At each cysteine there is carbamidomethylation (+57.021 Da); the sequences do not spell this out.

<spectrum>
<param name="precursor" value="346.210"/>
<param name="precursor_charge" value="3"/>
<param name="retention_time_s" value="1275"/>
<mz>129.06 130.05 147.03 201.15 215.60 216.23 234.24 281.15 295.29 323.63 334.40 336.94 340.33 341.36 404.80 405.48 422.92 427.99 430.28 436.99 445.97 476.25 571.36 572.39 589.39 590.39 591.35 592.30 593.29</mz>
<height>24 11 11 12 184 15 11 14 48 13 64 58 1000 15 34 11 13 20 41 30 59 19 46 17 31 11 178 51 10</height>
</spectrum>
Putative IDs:
1. EVLKHPSVK (90%)
Modifications: none
Monoisotopic mass: 1035.6077 Da
Share of listed intensity explained: 68%
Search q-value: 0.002
Fragment matches: 430.28 [y4], 215.60 [y4²⁺], 404.80 [y7²⁺], 129.06 [y1-H2O], 589.39 [b5-H2O], 295.29 [b5-H2O²⁺], 436.99 [b8-H2O²⁺], 340.33 [precursor-H2O³⁺], 590.39 [b5-H2O isotope]

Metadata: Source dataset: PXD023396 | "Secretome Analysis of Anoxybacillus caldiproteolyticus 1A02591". Derived from Thermaerobacillus caldiproteolyticus. The proteins were cleaved with trypsin. Instrument and fragmentation method: LTQ Orbitrap Elite, CID. Fragment masses are of low resolution, good to about 0.5 m/z.